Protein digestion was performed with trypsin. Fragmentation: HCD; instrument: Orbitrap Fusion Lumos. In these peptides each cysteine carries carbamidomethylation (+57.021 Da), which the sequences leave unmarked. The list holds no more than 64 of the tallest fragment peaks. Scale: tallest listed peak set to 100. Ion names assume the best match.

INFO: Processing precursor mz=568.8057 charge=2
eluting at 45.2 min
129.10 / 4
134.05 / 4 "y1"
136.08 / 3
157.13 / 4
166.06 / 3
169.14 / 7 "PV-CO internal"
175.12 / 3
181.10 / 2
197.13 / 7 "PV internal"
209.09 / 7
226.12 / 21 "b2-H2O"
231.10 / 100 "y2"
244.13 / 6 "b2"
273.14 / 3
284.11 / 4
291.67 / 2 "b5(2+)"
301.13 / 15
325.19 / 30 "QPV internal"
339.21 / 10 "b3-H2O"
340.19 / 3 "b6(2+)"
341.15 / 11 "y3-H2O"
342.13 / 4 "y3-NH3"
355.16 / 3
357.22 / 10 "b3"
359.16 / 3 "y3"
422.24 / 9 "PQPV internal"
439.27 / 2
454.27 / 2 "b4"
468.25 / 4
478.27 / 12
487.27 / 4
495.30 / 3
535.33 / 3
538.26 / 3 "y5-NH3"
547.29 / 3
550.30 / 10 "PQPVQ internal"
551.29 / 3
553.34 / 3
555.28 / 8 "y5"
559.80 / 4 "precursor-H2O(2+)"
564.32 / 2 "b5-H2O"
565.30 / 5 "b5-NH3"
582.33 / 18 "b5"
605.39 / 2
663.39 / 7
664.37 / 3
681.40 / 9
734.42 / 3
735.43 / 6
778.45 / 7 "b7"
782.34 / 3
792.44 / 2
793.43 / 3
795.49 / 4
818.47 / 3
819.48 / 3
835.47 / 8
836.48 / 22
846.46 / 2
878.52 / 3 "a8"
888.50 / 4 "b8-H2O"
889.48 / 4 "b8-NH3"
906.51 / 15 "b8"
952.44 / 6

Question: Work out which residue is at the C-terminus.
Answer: Aspartate (D).

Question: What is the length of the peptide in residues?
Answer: 10 residues.

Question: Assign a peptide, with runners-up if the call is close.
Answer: DKLPQPVQPD (0.99)

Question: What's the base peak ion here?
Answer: The peak at m/z 231.10 comes from y2, that is, the last 2 residues (PD), charge 1+.